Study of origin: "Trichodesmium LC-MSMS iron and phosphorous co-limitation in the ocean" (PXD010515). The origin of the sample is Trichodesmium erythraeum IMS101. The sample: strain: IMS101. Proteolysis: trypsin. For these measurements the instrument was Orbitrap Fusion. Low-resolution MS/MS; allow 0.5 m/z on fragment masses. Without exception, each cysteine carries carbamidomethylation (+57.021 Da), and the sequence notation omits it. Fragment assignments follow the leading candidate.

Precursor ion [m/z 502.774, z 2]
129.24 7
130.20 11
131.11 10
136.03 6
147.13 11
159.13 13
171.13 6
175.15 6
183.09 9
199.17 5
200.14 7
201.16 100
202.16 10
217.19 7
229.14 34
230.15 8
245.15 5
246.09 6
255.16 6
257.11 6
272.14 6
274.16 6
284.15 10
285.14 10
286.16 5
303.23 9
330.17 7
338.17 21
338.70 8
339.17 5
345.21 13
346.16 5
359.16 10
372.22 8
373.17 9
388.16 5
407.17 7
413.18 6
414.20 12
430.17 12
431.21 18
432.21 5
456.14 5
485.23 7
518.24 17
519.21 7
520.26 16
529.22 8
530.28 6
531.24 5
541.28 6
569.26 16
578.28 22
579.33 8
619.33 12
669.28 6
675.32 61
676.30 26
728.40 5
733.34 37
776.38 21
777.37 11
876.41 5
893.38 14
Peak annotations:
m/z 147.13: y1
m/z 246.09: y2
m/z 303.23: y3
m/z 431.21: y4
m/z 578.28: y5
m/z 675.32: y6
m/z 338.17: y6^2
m/z 776.38: y7
m/z 229.14: b2
m/z 330.17: b3
m/z 413.18: y4-H2O
m/z 414.20: y4-NH3
m/z 201.16: a2
m/z 432.21: y4+i
m/z 579.33: y5+i
m/z 676.30: y6+i
m/z 777.37: y7+i
Sequence: DLTPFQGVK
How sure: high, 99%
Mods: none | Elemental formula: C46H73N11O14 | Intensity explained: 48% | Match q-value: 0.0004 | Protein: Peptidase S9, prolyl oligopeptidase active site region (Tery_2052, Q113N1) | Residues: 110-118 | Species: Trichodesmium erythraeum | Order taken from the database: D1-L2